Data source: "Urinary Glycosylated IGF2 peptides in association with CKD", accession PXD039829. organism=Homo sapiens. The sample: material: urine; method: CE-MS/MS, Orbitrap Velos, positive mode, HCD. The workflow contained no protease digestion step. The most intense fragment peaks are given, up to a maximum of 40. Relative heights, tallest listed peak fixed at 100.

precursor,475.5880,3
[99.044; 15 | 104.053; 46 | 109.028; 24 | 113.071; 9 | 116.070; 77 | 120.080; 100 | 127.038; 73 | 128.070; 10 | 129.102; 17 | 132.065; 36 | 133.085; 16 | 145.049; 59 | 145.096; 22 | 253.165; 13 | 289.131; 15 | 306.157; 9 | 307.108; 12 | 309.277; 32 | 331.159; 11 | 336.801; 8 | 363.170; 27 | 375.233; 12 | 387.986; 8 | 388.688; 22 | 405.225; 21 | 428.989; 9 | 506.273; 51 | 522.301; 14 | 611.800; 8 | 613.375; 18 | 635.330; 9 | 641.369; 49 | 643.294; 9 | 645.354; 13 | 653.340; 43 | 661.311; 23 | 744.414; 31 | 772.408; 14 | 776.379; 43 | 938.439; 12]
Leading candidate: IRVGGTGMFTVRM
Certainty: 0.90
Formula: C61H105N19O16S2
Monoisotopic mass: 1423.7428 Da
Precursor error: -0.4 ppm
Intensity explained: 40%
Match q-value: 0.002
Protein match: Uromodulin (UMOD, P07911)
Order not fixed by the main ion series: I1-G7, R12-M13
Peak identities: y2 = 306.157 | y3 = 405.225 | y4 = 506.273 | y5 = 653.340 | b7 = 641.369 | b8 = 772.408 | y2-17 = 289.131 | y5-18 = 635.330 | b2-17 = 253.165 | a7 = 613.375 | a8 = 744.414 | imm(M) = 104.053 | imm(F) = 120.080